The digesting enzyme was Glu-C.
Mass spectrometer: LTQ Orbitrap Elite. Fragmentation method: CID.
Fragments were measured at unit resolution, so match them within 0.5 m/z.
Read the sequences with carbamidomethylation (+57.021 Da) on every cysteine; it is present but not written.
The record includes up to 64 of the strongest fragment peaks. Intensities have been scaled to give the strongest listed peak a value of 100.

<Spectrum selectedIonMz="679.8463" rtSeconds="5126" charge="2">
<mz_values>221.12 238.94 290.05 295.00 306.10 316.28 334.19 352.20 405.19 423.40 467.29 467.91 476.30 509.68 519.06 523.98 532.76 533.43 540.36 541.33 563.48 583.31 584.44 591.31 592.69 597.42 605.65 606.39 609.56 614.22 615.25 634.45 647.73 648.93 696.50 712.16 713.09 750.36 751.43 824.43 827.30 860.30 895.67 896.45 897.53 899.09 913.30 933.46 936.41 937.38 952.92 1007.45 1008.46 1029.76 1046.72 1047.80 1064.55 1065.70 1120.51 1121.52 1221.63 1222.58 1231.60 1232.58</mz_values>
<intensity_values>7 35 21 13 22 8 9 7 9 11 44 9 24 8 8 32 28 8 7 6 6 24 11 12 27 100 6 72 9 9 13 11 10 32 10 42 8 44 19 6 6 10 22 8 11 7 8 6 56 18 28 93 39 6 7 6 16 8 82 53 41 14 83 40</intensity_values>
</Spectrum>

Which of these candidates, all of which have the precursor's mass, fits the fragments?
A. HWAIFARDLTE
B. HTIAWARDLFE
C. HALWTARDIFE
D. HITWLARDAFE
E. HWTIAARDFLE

HTIAWARDLFE, choice B.

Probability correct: 99%
Assigned peaks: 1007.45: y8; 1120.51: y9; 606.39: b10 2+; 936.41: y7; 1121.52: y9 isotope; 750.36: y6; 1221.63: y10; 1008.46: y8 isotope; 238.94: b2; 532.76: b9 2+; 476.30: b8 2+; 751.43: y6 isotope; 937.38: y7 isotope; 1064.55: b9; 1222.58: y10 isotope; 295.00: y2; 591.31: b5-H2O; 405.19: b4-H2O; 334.19: b3-H2O; 1065.70: b9 isotope; 221.12: b2-H2O; 352.20: b3; 933.46: b8-H2O